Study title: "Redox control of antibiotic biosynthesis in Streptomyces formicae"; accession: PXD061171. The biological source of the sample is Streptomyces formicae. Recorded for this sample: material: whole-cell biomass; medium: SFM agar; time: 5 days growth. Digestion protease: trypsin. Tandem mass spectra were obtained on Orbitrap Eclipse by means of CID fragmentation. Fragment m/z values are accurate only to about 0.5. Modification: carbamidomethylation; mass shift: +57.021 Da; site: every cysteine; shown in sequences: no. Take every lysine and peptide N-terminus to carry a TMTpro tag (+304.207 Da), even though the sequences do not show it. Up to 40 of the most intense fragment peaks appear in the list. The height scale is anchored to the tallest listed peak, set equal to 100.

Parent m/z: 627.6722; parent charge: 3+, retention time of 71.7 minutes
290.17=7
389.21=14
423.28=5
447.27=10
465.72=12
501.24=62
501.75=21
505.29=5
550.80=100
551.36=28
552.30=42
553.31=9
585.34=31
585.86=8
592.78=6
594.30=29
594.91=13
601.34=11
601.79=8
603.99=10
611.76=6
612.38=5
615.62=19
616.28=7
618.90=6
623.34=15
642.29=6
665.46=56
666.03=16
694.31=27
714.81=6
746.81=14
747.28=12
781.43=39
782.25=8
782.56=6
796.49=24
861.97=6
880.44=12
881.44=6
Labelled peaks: 290.17: y2 +DR, 389.21: y3 +V, 552.30: y4 +Y, 623.34: y5 +A, 694.31: y6 +A, 781.43: y7 +S, 880.44: y8 +V, 447.27: b2 +AA, 601.34: b4 +PG, 465.72: b7^2 +LTD, 501.24: b8^2 +A, 550.80: b9^2 +V, 594.30: b10^2 +S, 665.46: b12^2 +AA, 746.81: b13^2 +Y, 796.49: b14^2 +V, 585.34: b10-H2O^2, 553.31: y4+i, 782.25: y7+i, 881.44: y8+i
Call: AAPGLTDAVSAAYVDR, 0.99
Elemental formula: C76[13C]7H134N20[15N]2O27 | Precursor error: -0.9 ppm | Share of listed intensity explained: 73% | Bonds covered: 10 of 15 | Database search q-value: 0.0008 | Source protein: Dimethylglycine N-methyltransferase (KY5_7985c, A0A291QND0) | Location: 238-253 | Protein's organism: Streptomyces formicae | Measured neutral mass: 1879.995 Da